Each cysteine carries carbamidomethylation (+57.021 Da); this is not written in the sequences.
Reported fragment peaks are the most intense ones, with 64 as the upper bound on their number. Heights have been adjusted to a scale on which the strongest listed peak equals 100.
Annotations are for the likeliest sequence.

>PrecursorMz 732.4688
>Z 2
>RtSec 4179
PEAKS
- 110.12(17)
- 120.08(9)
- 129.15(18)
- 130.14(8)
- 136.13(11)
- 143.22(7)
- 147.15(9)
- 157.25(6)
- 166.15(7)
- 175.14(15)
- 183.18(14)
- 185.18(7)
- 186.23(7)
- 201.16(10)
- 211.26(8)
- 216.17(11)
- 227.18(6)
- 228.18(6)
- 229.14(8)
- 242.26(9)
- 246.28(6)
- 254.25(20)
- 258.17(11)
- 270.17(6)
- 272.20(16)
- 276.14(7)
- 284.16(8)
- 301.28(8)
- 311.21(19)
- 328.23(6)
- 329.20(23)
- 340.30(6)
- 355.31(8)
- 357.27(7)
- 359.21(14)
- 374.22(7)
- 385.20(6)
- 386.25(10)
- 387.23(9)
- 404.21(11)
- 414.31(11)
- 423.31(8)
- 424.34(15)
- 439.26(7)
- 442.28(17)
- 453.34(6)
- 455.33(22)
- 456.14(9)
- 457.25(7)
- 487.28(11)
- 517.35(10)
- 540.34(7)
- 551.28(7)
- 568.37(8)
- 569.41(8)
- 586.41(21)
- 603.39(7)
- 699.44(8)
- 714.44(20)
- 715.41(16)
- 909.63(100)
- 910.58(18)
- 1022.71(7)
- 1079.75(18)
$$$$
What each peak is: 175.14 (y1), 183.18 (b2-H2O), 201.16 (b2), 254.25 (b3-H2O), 272.20 (b3), 357.27 (a4), 359.21 (y3), 385.20 (b4), 414.31 (a5), 424.34 (b5-H2O), 442.28 (b5), 455.33 (y8++), 487.28 (y4), 540.34 (y10++), 568.37 (y5-H2O), 586.41 (y5), 699.44 (y6), 909.63 (y8), 910.58 (y8 M+1), 1022.71 (y9), 1079.75 (y10)
Candidates:
1) ISALGLPLIVKPSR, 99%
Modified residues: none | Precursor error: -0.3 ppm | Explained intensity: 47% | Precursor neutral mass: 1462.923 Da

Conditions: Sample details: organism: Salmonella enterica serovar Typhimurium; material: cells; medium: M9CA medium with glucose. The proteins were cleaved with trypsin. The spectra were recorded on Orbitrap Fusion Lumos. MS2 resolution: low (0.5 m/z tolerance).